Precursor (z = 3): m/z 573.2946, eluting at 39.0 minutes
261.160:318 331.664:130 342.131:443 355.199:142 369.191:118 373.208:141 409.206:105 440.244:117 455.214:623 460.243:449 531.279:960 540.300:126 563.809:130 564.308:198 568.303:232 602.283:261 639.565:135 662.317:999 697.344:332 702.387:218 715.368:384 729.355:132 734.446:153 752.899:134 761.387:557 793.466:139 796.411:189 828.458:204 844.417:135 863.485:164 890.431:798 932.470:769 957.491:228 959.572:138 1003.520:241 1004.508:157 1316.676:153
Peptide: IFPDELIEVMASEPK (confidence 0.99)
Mods: none; Calculated monoisotopic mass: 1716.8644 Da; Share of listed intensity explained: 66%; Cleavages seen: 9 of 14; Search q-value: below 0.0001; From protein: Ribosomal protein uS12 methylthiotransferase RimO (rimO, Q1DC90); Organism: Myxococcus xanthus; Measured neutral mass: 1716.862 Da; Order not shown by the fragments: I1-F2, P3-E5, E13-K15
Labelled peaks:
261.160 318 b2
331.664 130 y6 2+
342.131 443 int PDE
355.199 142 y3-H2O
369.191 118 ?
373.208 141 y3
409.206 105 ?
440.244 117 ?
455.214 623 int PDEL
460.243 449 y4
531.279 960 y5
540.300 126 ?
563.809 130 ?
564.308 198 ?
568.303 232 ?
602.283 261 b5
639.565 135 ?
662.317 999 y6
697.344 332 int PDELIE
702.387 218 ?
715.368 384 b6
729.355 132 ?
734.446 153 ?
752.899 134 ?
761.387 557 y7
793.466 139 ?
796.411 189 ?
828.458 204 b7
844.417 135 ?
863.485 164 ?
890.431 798 y8
932.470 769 ?
957.491 228 b8
959.572 138 ?
1003.520 241 y9
1004.508 157 ?
1316.676 153 ?

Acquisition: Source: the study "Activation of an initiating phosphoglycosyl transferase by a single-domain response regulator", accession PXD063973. Species of origin: Myxococcus xanthus DK 1622. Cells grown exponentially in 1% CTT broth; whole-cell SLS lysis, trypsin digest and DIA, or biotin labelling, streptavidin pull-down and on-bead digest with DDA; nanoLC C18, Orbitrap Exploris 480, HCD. Recorded for this sample: strain: DK1622 background; material: cells. Enzyme: trypsin. The mass spectrometer used was Orbitrap Exploris 480, with HCD as the fragmentation method.